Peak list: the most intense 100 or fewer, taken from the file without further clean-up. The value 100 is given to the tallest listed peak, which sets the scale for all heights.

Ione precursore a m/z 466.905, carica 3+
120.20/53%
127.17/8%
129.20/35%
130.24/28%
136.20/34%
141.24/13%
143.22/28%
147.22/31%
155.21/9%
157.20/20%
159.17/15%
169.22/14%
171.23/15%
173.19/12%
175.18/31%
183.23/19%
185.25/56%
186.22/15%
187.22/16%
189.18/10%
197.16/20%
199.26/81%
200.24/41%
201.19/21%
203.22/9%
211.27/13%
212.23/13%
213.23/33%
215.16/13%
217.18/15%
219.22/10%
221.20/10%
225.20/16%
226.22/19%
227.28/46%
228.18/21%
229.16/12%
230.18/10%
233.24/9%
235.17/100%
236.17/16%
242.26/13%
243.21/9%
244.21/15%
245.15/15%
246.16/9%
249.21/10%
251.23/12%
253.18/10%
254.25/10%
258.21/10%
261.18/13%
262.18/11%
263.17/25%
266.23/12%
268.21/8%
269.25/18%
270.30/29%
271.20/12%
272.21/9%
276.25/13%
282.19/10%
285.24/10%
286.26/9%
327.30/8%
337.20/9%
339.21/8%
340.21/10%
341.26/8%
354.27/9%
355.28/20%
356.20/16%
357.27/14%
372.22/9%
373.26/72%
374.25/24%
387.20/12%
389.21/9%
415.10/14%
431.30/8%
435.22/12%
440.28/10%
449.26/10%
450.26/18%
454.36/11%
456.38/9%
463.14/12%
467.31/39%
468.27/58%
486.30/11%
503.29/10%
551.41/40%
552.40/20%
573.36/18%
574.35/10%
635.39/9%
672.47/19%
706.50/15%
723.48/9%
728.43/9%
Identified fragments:
269.25 y2 +HL
503.29 y4 +FS
551.41 y10++
227.28 b2 +LI
456.38 b5 +AAS
672.47 b7 +TD
199.26 a2
120.20 imm(F)
Likeliest peptide: LIAASTDSHFSHL
Confidence: 0.60
Other contenders: another sequence or form (0.40)

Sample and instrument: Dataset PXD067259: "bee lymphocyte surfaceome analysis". Sample species: Apis mellifera. Experimental condition: material: hemocytes; extract: cell-surface tryptic shaving peptides. Proteins were subjected to digestion with trypsin. The instrument was Orbitrap Exploris 240, and the fragmentation method was HCD. MS2 resolution: low (0.5 m/z tolerance).